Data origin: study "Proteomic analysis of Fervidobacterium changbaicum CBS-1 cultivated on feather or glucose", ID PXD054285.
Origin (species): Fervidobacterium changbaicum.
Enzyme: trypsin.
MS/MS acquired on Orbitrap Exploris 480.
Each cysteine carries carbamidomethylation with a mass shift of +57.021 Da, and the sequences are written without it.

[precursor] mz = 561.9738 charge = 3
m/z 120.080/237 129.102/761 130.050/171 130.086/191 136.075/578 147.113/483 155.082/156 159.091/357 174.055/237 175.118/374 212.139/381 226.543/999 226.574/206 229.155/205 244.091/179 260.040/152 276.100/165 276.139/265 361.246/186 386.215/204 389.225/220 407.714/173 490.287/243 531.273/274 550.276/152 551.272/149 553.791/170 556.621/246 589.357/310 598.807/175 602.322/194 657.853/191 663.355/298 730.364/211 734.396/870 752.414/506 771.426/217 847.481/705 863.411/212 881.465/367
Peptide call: WVKREDVPADVIEK (confidence 90%)
Modifications: none
Chemical formula: C76H122N20O23
Theoretical neutral mass: 1682.8992 Da
Matched intensity: 21%
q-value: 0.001
Source protein: Elongation factor Ts (tsf, A0AAE5XDG2)
Organism: Fervidobacterium changbaicum
Measured neutral mass: 1682.900 Da
Order not shown by the fragments: W1-D6, P8-D10, V11-E13
Labelled peaks:
129.102 y1-18
130.086 y1-17
147.113 y1
159.091 W immonium
386.215 y7(2+)
407.714 b6(2+)
598.807 b10(2+)
771.426 y7